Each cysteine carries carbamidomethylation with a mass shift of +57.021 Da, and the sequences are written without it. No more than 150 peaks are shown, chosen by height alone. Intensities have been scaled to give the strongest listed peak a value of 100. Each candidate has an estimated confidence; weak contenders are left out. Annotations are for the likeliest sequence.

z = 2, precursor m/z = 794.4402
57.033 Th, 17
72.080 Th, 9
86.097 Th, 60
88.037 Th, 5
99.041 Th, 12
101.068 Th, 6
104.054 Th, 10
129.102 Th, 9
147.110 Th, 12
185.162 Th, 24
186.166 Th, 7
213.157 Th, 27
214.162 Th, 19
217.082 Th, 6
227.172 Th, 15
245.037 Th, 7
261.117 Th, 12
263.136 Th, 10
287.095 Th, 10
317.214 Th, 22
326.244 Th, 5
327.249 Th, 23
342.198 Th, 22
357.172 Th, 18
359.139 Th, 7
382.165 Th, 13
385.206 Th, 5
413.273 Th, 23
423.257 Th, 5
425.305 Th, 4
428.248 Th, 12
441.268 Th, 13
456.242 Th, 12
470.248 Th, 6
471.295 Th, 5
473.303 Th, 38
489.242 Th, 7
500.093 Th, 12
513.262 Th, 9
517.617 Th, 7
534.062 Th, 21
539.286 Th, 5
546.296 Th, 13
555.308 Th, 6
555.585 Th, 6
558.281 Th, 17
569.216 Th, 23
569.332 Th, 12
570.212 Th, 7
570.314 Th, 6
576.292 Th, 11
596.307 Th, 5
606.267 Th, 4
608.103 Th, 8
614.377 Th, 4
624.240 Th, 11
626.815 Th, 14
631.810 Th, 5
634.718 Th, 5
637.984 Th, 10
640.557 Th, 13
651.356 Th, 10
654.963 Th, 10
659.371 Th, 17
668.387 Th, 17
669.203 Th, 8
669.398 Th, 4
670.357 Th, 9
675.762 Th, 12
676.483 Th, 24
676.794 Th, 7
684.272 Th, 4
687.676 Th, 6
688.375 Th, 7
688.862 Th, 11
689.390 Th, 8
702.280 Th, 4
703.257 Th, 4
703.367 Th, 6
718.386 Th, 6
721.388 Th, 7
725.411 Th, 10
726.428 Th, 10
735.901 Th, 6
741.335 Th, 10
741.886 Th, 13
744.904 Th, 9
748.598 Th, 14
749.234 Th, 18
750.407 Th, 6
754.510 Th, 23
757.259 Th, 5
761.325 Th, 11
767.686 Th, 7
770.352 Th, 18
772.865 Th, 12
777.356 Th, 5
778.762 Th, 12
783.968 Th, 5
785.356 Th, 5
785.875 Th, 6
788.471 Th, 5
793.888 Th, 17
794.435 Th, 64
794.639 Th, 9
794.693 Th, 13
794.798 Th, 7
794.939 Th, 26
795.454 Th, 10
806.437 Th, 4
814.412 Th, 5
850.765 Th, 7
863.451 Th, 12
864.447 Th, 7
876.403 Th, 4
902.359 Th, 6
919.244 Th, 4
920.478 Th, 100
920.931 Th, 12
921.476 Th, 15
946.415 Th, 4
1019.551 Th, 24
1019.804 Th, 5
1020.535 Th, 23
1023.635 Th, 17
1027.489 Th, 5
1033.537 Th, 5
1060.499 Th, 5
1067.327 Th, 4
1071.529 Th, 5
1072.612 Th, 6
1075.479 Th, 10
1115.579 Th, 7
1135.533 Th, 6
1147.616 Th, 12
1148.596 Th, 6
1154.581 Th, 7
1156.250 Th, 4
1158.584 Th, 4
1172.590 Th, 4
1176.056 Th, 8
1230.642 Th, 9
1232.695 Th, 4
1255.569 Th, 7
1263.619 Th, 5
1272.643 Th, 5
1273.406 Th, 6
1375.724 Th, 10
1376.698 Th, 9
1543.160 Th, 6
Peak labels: {"147.110": "y1 +K", "317.214": "y3 +AV", "473.303": "y5 +GV", "659.371": "y7 +AD", "806.437": "y8 +F", "863.451": "y9 +G", "920.478": "y10 +G", "1019.551": "y11 +V", "1147.616": "y12 +Q", "631.810": "y13^2+ +D", "1375.724": "y14 +L", "688.375": "y14^2+", "744.904": "y15^2+ +I", "213.157": "b2 +VI", "326.244": "b3 +L", "441.268": "b4 +D", "569.332": "b5 +Q", "668.387": "b6 +V", "725.411": "b7 +G", "1115.579": "b11", "1172.590": "b12 +G", "129.102": "y1-H2O", "570.314": "y6-H2O", "735.901": "y15-H2O^2+", "423.257": "b4-H2O", "651.356": "b6-NH3", "1154.581": "b12-H2O", "185.162": "a2", "413.273": "a4", "794.435": "p^2+", "342.198": "int ILD", "357.172": "int LDQ", "456.242": "int LDQV", "72.080": "Imm-V", "86.097": "Imm-L/I", "186.166": "a2 isotope", "864.447": "y9 isotope", "921.476": "y10 isotope"}
Proposed peptide: VILDQVGGFADGVAVK
Certainty: high
PTMs: none
Elemental formula: C72H118N18O22
Calculated monoisotopic mass: 1586.8668 Da
Backbone bonds with an ion: 13 of 15
Protein: Threonine dehydratase (L484_022629, W9RGL2)
Residues: 328-343
Precursor neutral mass: 1586.866 Da

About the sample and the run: Source organism: Morus alba. Conditions of this sample: material: suspension culture cells; extract: total protein, phenol extraction, tryptic digest. The enzyme used for digestion was trypsin. Spectra from 6550 iFunnel Q-TOF LC/MS, fragmentation method CID.